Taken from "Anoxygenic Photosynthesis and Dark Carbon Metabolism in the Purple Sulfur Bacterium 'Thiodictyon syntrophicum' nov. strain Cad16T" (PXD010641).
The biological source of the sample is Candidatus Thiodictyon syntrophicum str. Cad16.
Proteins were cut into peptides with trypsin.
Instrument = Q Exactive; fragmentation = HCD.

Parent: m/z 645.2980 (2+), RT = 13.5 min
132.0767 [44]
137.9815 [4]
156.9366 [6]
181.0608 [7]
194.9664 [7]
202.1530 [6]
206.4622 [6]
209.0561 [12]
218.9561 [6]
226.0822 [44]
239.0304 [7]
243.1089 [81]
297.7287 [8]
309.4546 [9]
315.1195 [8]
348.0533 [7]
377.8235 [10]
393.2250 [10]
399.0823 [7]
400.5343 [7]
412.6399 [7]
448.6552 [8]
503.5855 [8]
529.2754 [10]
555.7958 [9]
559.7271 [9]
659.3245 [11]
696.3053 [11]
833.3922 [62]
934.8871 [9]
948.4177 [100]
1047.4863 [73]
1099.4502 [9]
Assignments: 226.0822 = b2-NH3 | 243.1089 = b2 | 393.2250 = y3 | 659.3245 = y5 | 833.3922 = y7 | 948.4177 = y8 | 1047.4863 = y9
Best candidate: NQVDSSHEAFR (prob. 99%)
Precursor error: +1.4 ppm | Explained intensity: 61% | Cleavages seen: 5 of 10 | Protein match: NADH-quinone oxidoreductase subunit G (THSYN_09515, A0A2K8U6K2) | Stretches of unproven order: N1-Q2, H7-E8, A9-R11